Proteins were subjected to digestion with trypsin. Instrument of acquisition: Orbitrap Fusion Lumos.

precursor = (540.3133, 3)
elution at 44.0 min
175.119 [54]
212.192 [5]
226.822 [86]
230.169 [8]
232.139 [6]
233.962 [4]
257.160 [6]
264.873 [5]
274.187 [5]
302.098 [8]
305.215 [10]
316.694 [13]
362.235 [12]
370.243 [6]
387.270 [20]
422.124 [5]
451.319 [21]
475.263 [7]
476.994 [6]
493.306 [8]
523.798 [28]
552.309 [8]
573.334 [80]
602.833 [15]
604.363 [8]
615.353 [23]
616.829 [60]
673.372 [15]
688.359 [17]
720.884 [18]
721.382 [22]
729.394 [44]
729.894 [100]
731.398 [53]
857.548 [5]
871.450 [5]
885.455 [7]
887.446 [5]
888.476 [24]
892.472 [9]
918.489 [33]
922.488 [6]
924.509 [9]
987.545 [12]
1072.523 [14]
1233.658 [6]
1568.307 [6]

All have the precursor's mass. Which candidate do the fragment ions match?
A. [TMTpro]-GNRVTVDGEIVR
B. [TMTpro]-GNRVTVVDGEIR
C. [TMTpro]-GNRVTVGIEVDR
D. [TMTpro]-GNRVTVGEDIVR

A

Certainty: 99%
Matched peaks: 573.334: y5, 616.829: b9 2+, 175.119: y1, 523.798: b7 2+, 888.476: y8, 615.353: b3-NH3, 387.270: y3, 688.359: y6, 673.372: b10 2+, 316.694: b3 2+, 987.545: y9, 362.235: b1, 305.215: cleaved tag, 552.309: b8 2+, 302.098: DGE internal, 370.243: y3-NH3, 257.160: y2-NH3, 274.187: y2, 871.450: y8-NH3